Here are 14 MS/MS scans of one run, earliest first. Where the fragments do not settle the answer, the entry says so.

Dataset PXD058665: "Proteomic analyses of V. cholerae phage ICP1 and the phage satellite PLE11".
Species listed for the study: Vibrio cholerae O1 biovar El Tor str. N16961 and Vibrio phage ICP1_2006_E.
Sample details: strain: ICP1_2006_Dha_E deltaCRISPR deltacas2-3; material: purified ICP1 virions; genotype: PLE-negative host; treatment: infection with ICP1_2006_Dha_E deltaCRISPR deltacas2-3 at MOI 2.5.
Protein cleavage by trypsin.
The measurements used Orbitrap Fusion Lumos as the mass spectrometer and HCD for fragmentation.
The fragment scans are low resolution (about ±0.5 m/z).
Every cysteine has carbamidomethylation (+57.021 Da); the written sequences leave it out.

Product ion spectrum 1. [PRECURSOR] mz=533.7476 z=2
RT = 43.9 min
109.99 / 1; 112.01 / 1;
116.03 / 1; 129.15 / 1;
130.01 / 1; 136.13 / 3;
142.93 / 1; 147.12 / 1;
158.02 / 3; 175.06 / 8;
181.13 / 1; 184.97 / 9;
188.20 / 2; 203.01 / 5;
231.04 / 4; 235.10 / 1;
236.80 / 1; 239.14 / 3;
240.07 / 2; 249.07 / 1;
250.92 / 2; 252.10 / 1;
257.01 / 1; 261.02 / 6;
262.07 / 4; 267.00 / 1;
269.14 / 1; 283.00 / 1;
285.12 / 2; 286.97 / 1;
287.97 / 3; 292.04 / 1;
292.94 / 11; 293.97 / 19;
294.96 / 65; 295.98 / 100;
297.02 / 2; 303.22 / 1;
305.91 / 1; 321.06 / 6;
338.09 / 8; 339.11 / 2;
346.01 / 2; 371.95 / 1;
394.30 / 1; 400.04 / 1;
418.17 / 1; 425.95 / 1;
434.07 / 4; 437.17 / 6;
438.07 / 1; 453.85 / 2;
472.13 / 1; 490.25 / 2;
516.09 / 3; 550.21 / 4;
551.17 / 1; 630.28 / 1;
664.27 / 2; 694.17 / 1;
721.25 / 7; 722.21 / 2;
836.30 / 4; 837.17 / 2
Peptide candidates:
* DDN[Deamidated]GNLVYR 0.90
Modified residues: deamidation on N3; Calculated monoisotopic mass: 1065.4727 Da; Share of listed intensity explained: 19%; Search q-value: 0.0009; Neutral mass: 1065.481 Da; Order taken from the database: G4-N5
Fragment matches: {"136.13": "Y immonium", "158.02": "y1-NH3", "175.06": "y1", "203.01": "a2", "231.04": "b2", "321.06": "y2-NH3", "338.09": "y2", "346.01": "b3", "437.17": "y3", "438.07": "y3 M+1", "550.21": "y4", "551.17": "y4 M+1", "721.25": "y6", "722.21": "y6 M+1", "836.30": "y7", "837.17": "y7 M+1"}

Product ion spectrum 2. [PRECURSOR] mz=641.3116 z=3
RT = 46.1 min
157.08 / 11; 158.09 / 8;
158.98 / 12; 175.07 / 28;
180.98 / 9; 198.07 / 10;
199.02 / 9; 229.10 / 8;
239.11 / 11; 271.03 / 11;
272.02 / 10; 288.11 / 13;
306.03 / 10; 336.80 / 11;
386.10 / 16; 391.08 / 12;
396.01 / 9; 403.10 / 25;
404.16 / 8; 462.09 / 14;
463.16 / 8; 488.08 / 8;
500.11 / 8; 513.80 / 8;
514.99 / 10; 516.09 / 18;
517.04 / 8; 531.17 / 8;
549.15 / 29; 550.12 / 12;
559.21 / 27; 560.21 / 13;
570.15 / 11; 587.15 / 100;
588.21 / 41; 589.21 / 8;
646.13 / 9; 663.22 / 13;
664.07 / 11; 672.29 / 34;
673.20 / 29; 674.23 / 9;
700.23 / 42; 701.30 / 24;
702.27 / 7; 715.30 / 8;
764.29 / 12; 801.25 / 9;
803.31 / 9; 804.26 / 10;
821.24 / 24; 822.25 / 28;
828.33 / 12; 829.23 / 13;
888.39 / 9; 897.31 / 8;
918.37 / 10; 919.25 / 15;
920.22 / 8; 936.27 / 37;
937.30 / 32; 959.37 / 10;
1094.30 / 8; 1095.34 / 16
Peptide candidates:
* MRDLALQSAN[Deamidated]GTNSASER 0.98
Modified residues: deamidation on N10; Calculated monoisotopic mass: 1920.8960 Da; Share of listed intensity explained: 62%; Neutral mass: 1920.913 Da; Order taken from the database: M1-R2, S8-A9, S16-E17
Fragment matches: {"175.07": "y1", "271.03": "b2-NH3", "288.11": "b2", "391.08": "y3", "403.10": "b3", "404.16": "b3 M+1", "462.09": "y4", "488.08": "a4", "516.09": "b4", "517.04": "b4 M+1", "531.17": "y5-H2O", "549.15": "y5", "550.12": "y5 M+1", "559.21": "a5", "570.15": "b5-NH3", "587.15": "b5", "588.21": "b5 M+1", "646.13": "y6-NH3", "663.22": "y6", "672.29": "a6", "700.23": "b6", "701.30": "b6 M+1", "764.29": "y7", "804.26": "y8-NH3", "821.24": "y8", "828.33": "b7", "897.31": "b8-H2O", "919.25": "y9-NH3", "920.22": "y9-NH3 M+1", "936.27": "y9", "1094.30": "y11"}

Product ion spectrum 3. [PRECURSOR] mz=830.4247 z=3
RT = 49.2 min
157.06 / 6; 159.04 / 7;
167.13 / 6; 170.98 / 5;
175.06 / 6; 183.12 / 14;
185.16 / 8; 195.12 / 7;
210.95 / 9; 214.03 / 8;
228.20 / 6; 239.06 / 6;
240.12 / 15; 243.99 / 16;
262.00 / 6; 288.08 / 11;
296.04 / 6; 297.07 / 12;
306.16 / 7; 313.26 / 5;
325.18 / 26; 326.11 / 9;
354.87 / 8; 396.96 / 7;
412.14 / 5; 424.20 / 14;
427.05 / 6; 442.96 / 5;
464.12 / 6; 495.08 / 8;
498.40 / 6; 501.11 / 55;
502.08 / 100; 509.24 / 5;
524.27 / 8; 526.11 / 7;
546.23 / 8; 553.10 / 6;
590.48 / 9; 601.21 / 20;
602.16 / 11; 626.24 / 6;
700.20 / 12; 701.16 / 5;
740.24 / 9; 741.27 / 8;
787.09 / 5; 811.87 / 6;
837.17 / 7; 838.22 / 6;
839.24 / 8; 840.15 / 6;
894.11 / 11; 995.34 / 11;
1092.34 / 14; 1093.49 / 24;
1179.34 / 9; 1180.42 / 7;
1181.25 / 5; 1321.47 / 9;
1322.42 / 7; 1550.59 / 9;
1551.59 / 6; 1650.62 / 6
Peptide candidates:
* TGEKPINVVGGDAASPTGHVGHTMR at M+1 0.99
Modified residues: none; Calculated monoisotopic mass: 2487.2289 Da; Share of listed intensity explained: 28%; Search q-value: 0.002; Neutral mass: 2488.252 Da (M+1 peak); Order taken from the database: T1-G2, E3-I6, G10-D12, T17-G18, G21-T23
Fragment matches: {"157.06": "y1-H2O", "159.04": "b2", "175.06": "y1", "288.08": "b3 or y2-H2O", "306.16": "y2", "495.08": "b5-H2O", "526.11": "y4-H2O", "601.21": "y5", "626.24": "b6", "700.20": "y6", "701.16": "y6 M+1", "740.24": "b7", "837.17": "y7", "839.24": "b8", "995.34": "y9", "1092.34": "y10", "1179.34": "y11", "1180.42": "y11 M+1", "1321.47": "y13", "1322.42": "y13 M+1", "1550.59": "y16", "1551.59": "y16 M+1"}

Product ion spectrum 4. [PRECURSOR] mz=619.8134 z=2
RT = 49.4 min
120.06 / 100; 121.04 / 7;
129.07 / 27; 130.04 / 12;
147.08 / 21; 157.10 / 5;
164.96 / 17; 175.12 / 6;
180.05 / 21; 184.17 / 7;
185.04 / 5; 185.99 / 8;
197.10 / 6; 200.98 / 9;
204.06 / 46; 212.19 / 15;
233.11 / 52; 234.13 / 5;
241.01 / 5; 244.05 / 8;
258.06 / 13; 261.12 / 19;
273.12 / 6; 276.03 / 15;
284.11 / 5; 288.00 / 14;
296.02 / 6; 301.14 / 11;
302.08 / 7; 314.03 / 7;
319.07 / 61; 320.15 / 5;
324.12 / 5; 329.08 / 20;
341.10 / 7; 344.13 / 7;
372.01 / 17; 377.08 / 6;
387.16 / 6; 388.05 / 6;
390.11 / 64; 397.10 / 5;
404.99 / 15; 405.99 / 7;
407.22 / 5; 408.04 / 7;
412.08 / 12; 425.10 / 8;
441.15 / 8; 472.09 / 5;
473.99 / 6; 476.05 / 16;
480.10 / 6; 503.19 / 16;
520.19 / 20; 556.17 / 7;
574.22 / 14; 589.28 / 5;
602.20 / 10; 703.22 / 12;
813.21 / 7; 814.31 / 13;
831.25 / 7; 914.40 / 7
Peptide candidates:
* FLM[Oxidation]QEAIAN[Deamidated]GK 0.99
Modified residues: oxidation on M3 and deamidation on N9; Calculated monoisotopic mass: 1237.6013 Da; Share of listed intensity explained: 41%; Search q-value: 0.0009; Neutral mass: 1237.612 Da; Order taken from the database: F1-L2
Fragment matches: {"129.07": "y1-H2O", "147.08": "y1", "185.99": "y2-H2O", "204.06": "y2", "233.11": "a2", "261.12": "b2", "301.14": "y3-H2O", "319.07": "y3", "390.11": "y4", "408.04": "b3", "503.19": "y5", "574.22": "y6", "703.22": "y7", "814.31": "y8-NH3"}

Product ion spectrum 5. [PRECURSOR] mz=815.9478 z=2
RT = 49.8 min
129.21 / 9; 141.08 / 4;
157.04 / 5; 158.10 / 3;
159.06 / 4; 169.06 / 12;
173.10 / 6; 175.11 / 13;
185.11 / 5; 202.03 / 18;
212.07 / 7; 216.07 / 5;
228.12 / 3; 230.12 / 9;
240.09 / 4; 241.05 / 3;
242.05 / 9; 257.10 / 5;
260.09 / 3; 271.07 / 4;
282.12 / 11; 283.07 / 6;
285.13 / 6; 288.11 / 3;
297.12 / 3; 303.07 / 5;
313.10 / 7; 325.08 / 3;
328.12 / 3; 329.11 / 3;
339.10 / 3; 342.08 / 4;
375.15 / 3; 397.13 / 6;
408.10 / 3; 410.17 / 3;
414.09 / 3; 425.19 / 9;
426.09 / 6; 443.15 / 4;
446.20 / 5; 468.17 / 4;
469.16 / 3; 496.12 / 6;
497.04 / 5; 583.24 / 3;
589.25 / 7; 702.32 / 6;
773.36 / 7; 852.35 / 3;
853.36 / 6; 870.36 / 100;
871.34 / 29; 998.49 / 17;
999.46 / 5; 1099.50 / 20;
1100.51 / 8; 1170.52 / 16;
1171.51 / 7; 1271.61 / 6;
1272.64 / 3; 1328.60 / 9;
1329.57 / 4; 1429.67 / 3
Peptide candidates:
* SNTGTATKPAIE[Methyl]ASLR 0.90
Modified residues: methylation on E12; Calculated monoisotopic mass: 1629.8686 Da; Share of listed intensity explained: 65%; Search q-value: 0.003; Neutral mass: 1629.881 Da; Order taken from the database: S1-N2
Fragment matches: {"157.04": "y1-H2O", "175.11": "y1", "185.11": "b2-NH3", "202.03": "b2", "271.07": "y2-NH3", "285.13": "b3-H2O", "288.11": "y2", "303.07": "b3", "342.08": "b4-H2O", "375.15": "y3", "443.15": "b5-H2O", "446.20": "y4", "589.25": "y5", "702.32": "y6", "773.36": "y7", "852.35": "y8-H2O", "853.36": "y8-NH3", "870.36": "y8", "871.34": "y8 M+1", "998.49": "y9", "999.46": "y9 M+1", "1099.50": "y10", "1100.51": "y10 M+1", "1170.52": "y11", "1171.51": "y11 M+1", "1271.61": "y12", "1272.64": "y12 M+1", "1328.60": "y13", "1329.57": "y13 M+1", "1429.67": "y14"}

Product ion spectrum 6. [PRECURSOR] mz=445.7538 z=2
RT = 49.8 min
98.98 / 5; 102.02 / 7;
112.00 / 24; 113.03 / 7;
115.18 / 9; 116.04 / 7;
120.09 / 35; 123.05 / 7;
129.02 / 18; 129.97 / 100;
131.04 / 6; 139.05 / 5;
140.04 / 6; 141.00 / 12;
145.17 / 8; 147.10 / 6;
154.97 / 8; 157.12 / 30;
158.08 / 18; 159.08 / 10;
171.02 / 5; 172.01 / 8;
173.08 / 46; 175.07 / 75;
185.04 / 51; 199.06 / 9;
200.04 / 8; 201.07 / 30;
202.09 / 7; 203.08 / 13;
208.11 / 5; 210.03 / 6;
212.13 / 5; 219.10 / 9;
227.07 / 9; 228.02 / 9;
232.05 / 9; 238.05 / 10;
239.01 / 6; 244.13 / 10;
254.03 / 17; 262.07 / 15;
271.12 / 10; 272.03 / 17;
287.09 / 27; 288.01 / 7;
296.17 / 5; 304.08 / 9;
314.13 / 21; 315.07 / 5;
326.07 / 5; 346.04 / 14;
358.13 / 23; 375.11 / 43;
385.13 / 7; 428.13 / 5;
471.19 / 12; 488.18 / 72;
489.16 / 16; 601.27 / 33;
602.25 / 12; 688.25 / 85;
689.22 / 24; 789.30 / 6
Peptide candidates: unassigned
Neutral mass: 889.493 Da

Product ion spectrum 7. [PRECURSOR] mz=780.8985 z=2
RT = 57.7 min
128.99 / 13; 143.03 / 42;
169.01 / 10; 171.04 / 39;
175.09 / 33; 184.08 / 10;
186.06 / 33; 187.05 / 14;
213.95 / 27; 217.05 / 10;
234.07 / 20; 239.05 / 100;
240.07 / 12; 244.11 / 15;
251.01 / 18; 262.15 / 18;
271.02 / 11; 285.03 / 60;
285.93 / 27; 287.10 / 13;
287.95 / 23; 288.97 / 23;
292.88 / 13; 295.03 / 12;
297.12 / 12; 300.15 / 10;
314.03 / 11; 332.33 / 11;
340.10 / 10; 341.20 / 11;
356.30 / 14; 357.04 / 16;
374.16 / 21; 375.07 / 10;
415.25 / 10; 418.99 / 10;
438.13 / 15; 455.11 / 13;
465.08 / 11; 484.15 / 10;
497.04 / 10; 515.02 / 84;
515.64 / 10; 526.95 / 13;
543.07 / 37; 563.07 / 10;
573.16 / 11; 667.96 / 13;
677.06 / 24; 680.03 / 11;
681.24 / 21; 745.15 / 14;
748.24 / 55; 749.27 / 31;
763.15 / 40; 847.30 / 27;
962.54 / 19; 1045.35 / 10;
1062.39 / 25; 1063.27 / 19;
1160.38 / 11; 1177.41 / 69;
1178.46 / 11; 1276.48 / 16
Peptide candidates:
* AVNVNTN[Deamidated]VAAMTAQR 0.90
* AVNVN[Deamidated]TNVAAMTAQR 0.10
Same sequence; the site is what is uncertain.
Modified residues: deamidation on N7; Calculated monoisotopic mass: 1559.7726 Da; Share of listed intensity explained: 35%; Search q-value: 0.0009; Neutral mass: 1559.782 Da; Order taken from the database: A1-V2, N5-T6, A10-T12, A13-Q14
Fragment matches, taking the likeliest candidate: {"143.03": "a2", "171.04": "b2", "175.09": "y1", "285.03": "b3", "357.04": "y3-NH3", "374.16": "y3", "677.06": "y6", "748.24": "y7", "749.27": "y7 M+1", "847.30": "y8", "962.54": "y9", "1045.35": "y10-H2O", "1160.38": "y11-NH3", "1177.41": "y11", "1178.46": "y11 M+1", "1276.48": "y12"}

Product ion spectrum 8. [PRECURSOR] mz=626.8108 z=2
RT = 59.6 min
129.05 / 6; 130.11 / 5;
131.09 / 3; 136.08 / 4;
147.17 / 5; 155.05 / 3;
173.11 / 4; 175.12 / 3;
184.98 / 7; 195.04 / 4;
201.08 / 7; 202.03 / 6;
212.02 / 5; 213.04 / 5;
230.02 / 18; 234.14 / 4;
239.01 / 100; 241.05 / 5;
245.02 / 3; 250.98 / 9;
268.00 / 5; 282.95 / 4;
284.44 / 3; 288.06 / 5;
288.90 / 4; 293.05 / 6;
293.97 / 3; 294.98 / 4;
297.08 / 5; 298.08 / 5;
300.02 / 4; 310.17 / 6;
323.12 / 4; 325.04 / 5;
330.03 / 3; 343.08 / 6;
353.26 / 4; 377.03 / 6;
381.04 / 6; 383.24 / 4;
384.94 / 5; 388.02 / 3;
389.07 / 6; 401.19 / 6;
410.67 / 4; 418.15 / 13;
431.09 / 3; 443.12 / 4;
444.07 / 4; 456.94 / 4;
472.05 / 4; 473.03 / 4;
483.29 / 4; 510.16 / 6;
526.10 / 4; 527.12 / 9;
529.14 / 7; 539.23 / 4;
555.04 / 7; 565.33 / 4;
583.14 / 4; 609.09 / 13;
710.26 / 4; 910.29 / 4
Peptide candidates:
* DNLSLAEQ[Deamidated]AYK 0.98
Modified residues: deamidation on Q8; Calculated monoisotopic mass: 1251.5983 Da; Share of listed intensity explained: 19%; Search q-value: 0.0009; Neutral mass: 1251.607 Da; Order taken from the database: D1-N2, S4-L5, A6-E7, Q8-A9
Fragment matches: {"129.05": "y1-H2O", "136.08": "Y immonium", "147.17": "y1", "212.02": "b2-H2O", "213.04": "b2-NH3", "230.02": "b2", "293.05": "y2-NH3", "310.17": "y2", "325.04": "b3-H2O", "343.08": "b3", "510.16": "y4", "526.10": "b5-NH3", "710.26": "y6"}

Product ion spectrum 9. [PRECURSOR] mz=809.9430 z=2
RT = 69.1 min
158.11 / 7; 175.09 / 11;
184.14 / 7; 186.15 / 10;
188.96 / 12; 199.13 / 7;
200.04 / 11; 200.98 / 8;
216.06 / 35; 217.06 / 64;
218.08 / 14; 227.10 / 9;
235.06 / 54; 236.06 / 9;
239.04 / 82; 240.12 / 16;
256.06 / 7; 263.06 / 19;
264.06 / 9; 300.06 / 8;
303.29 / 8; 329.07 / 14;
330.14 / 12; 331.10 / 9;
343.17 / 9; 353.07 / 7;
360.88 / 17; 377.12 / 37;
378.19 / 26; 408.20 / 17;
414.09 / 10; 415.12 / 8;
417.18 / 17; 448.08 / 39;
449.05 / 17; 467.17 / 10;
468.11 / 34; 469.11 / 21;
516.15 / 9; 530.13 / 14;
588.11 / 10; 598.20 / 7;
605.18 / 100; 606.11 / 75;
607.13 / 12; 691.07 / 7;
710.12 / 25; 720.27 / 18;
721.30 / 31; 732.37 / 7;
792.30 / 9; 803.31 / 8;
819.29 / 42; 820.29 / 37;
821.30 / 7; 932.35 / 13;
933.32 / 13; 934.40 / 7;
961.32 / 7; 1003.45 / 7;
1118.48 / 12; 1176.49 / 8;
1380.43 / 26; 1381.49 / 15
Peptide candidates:
* SQ[Deamidated]ILSQASSSVLAQAK 0.75
Neutral mass: 1617.871 Da
Fragment matches: {"188.96": "a2", "199.13": "b2-H2O", "200.04": "b2-NH3 or y2-H2O", "217.06": "b2", "329.07": "y3-NH3", "417.18": "y4", "530.13": "b5 or y5", "803.31": "y8", "961.32": "y10", "1176.49": "y12"}

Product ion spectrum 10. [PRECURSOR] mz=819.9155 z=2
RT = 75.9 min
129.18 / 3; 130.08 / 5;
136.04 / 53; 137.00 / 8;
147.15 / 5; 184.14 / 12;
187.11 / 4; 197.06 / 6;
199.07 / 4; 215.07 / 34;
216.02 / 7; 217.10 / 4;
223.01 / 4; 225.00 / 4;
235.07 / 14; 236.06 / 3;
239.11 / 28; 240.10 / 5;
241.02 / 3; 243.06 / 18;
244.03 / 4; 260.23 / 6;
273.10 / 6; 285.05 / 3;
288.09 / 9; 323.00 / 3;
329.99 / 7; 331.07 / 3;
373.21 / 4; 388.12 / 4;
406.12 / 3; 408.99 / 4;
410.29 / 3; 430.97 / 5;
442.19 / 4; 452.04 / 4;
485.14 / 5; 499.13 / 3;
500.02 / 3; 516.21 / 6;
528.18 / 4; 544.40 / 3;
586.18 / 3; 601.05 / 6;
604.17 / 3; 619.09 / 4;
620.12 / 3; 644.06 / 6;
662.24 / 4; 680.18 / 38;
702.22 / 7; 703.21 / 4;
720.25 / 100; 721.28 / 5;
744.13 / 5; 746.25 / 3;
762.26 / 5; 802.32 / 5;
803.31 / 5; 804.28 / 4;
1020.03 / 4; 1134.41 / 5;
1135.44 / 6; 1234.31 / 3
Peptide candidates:
* ELYVDSETGEE[Methyl]LIK 0.80
* ELYVDSETGE[Methyl]ELIK 0.10
Same sequence; the site is what is uncertain.
Neutral mass: 1637.816 Da
Fragment matches, taking the likeliest candidate: {"136.04": "Y immonium", "215.07": "a2", "225.00": "b2-H2O", "243.06": "b2", "260.23": "y2", "373.21": "y3", "388.12": "b3-H2O", "406.12": "b3", "499.13": "y4-NH3", "516.21": "y4", "702.22": "y6", "703.21": "y6 M+1", "1134.41": "y10"}

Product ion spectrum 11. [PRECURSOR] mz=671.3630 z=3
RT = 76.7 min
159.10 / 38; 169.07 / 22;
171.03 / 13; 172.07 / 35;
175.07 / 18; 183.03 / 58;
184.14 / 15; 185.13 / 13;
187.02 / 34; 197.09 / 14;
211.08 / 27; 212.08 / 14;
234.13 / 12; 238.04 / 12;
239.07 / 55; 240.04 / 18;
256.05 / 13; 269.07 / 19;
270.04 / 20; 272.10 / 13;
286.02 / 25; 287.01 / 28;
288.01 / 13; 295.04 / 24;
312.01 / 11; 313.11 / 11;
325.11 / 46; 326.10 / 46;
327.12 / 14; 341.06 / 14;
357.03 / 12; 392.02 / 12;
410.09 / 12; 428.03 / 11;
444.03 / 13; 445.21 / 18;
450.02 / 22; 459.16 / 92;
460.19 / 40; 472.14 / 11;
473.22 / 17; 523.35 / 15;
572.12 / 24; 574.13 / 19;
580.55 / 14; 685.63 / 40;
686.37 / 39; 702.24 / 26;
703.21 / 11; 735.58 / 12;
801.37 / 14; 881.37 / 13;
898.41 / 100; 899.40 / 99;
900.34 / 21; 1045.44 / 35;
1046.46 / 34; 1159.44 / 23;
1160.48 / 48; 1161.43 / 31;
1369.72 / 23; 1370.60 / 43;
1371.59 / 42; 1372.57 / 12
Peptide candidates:
* GNN[Deamidated]ASVVPINFPVKDGINR 0.50
* GNNASVVPIN[Deamidated]FPVKDGINR 0.25
* GN[Deamidated]NASVVPINFPVKDGINR 0.20
Same sequence; the site is what is uncertain.
Neutral mass: 2011.067 Da
Fragment matches, taking the likeliest candidate: {"172.07": "b2", "175.07": "y1", "269.07": "b3-H2O", "270.04": "b3-NH3", "287.01": "b3", "341.06": "b4-NH3", "428.03": "b5-NH3", "445.21": "b5", "459.16": "y4", "523.35": "y9(2+) or y14(3+)", "574.13": "y5", "580.55": "y10(2+)", "685.63": "y12(2+)", "702.24": "y6", "703.21": "y6 M+1", "801.37": "y7", "881.37": "y8-NH3", "898.41": "y8", "1045.44": "y9", "1159.44": "y10", "1369.72": "y12"}

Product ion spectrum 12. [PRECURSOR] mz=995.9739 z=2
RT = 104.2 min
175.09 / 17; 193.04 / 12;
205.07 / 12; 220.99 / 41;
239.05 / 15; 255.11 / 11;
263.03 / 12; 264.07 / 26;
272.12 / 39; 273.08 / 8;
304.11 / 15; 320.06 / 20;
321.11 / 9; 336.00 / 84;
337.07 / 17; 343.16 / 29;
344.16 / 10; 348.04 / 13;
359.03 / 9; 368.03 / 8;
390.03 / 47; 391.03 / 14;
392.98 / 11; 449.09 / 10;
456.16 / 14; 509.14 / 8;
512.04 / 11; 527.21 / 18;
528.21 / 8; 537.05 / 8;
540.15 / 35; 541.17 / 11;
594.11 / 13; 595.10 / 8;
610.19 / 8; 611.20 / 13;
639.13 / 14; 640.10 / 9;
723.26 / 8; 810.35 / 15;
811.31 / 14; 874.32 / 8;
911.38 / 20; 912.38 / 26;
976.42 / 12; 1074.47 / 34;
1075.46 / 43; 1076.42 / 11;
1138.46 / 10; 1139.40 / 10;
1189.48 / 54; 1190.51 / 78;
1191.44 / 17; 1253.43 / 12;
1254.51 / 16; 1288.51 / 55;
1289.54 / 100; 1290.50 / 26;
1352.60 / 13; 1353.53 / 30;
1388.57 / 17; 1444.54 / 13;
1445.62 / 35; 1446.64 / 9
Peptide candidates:
* M[Dioxidation]GDFGVVDYTSLM[Oxidation]ALAPR 0.85
Modified residues: dioxidation on M1 and oxidation on M13; Calculated monoisotopic mass: 1989.9176 Da; Share of listed intensity explained: 37%; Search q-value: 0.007; Neutral mass: 1989.933 Da; Order taken from the database: M1-G2, F4-G5, Y9-T10, S11-M13
Fragment matches: {"175.09": "y1", "193.04": "a2", "220.99": "b2", "255.11": "y2-NH3", "272.12": "y2", "336.00": "b3", "343.16": "y3", "456.16": "y4", "512.04": "a5", "527.21": "y5", "528.21": "y5 M+1", "540.15": "b5", "541.17": "b5 M+1", "611.20": "a6", "639.13": "b6", "874.32": "y8", "1138.46": "y10", "1253.43": "y11", "1289.54": "a12", "1352.60": "y12"}

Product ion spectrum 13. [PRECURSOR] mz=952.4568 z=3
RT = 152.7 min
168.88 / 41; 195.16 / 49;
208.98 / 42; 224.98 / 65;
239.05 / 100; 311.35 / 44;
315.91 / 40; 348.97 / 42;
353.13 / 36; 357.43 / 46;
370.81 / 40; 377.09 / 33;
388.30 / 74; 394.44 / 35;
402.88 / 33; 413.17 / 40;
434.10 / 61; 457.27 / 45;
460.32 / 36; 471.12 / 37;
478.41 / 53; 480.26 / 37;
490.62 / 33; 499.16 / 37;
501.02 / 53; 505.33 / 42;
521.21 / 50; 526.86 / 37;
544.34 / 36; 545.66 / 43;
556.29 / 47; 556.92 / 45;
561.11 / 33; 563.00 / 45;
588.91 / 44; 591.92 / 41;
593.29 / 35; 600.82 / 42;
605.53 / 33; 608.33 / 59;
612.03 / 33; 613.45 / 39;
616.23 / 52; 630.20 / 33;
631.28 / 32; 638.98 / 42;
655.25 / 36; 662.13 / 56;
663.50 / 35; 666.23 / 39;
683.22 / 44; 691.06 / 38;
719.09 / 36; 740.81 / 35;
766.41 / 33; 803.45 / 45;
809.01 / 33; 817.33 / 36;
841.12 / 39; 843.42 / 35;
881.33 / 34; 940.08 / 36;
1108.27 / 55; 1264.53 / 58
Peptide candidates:
* MSYVYFQSSGGDLICLDATSAVEVNK at M+1 0.35
Neutral mass: 2854.349 Da (M+1 peak)
Fragment matches: {"881.33": "y17(2+)"}

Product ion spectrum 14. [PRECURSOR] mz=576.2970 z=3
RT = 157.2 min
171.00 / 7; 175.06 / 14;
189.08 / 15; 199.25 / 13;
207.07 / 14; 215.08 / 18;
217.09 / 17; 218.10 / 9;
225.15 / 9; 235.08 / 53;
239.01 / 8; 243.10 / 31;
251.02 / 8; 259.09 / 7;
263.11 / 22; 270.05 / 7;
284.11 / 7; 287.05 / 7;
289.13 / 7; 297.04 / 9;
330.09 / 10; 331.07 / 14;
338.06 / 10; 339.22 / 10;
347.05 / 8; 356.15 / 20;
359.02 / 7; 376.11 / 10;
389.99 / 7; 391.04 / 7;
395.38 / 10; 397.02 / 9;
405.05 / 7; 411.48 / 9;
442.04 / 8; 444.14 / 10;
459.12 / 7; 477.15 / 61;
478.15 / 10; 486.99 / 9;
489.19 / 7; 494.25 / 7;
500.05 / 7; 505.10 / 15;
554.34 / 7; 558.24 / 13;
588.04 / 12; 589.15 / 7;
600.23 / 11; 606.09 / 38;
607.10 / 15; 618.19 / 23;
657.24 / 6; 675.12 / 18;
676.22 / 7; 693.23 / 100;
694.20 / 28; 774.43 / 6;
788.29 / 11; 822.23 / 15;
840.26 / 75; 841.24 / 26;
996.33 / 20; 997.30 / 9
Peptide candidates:
* N[Deamidated]FLELLGVFSESNTR 0.95
Modified residues: deamidation on N1; Calculated monoisotopic mass: 1725.8574 Da; Share of listed intensity explained: 60%; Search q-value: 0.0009; Neutral mass: 1725.869 Da; Order taken from the database: N1-F2, N13-T14
Fragment matches: {"175.06": "y1", "235.08": "a2", "239.01": "y4(2+)", "259.09": "y2-NH3", "263.11": "b2", "347.05": "y6(2+)", "359.02": "b3-NH3", "376.11": "b3", "389.99": "y3", "444.14": "b8(2+)", "459.12": "y4-H2O", "477.15": "y4", "478.15": "y4 M+1", "505.10": "b4", "600.23": "b5-H2O", "606.09": "y5", "607.10": "y5 M+1", "618.19": "b5", "693.23": "y6", "694.20": "y6 M+1", "788.29": "b7", "822.23": "y7-H2O", "840.26": "y7", "841.24": "y7 M+1", "996.33": "y9", "997.30": "y9 M+1"}